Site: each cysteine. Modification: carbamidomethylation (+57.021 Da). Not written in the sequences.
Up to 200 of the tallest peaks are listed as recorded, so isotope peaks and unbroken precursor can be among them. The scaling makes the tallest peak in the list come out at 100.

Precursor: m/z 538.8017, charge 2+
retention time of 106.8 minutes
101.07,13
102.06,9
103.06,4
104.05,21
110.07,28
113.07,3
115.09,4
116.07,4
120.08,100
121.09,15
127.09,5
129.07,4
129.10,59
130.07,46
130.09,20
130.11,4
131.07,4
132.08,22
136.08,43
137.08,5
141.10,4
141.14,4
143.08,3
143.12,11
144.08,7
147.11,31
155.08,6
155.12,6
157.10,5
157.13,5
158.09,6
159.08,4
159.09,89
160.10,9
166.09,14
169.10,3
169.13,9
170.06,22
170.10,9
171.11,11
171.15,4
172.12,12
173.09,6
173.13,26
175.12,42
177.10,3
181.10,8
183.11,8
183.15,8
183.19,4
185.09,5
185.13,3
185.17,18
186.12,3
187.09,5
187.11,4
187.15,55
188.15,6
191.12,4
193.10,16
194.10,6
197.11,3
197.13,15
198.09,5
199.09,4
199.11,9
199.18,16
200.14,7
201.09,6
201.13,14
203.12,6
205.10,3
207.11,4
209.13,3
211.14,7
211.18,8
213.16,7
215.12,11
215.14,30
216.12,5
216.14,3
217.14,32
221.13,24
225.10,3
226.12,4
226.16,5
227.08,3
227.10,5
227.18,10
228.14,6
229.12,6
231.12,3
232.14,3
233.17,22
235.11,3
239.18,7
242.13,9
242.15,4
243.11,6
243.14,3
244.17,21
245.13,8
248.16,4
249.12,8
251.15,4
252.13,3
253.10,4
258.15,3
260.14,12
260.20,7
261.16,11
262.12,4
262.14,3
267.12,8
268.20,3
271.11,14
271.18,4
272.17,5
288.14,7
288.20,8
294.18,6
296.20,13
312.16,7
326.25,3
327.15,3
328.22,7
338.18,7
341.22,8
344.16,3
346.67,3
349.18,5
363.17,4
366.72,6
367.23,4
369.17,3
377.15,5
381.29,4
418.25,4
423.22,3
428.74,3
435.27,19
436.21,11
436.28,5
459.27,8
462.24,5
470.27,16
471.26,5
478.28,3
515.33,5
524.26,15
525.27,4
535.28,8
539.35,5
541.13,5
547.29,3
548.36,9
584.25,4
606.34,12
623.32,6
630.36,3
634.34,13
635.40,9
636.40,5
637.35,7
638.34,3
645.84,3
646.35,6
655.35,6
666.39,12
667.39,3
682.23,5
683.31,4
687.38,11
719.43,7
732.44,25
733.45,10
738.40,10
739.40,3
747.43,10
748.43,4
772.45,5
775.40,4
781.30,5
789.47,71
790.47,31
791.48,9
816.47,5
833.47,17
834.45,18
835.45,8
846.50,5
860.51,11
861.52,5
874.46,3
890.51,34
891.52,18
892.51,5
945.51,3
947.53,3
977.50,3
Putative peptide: WTGPSLFIR (confidence 99%)
Error: +6.9 ppm
Residues whose order the peaks leave open: P4-S5
Labelled peaks:
immonium F 120.08
immonium F 13C 121.09
y1-NH3 158.09
immonium W 159.09
immonium W 13C 160.10
y1 175.12
a2 260.14
y2-NH3 271.18
b2 288.14
y2 288.20
b3-H2O 327.15
y6++ 366.72
y6++ 13C 367.23
y3-NH3 418.25
y3 435.27
y3 13C 436.28
y4 548.36
y6 732.44
y6 13C 733.45
y7 789.47
y7 13C 790.47
y7 13C2 791.48
y8 890.51
y8 13C 891.52

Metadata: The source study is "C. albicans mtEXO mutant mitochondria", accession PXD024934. Species: Candida albicans. Sample conditions: material: isolated mitochondria; extract: FASP trypsin digest. The digest was prepared with trypsin. Fragmentation: HCD; instrument: LTQ Orbitrap Elite.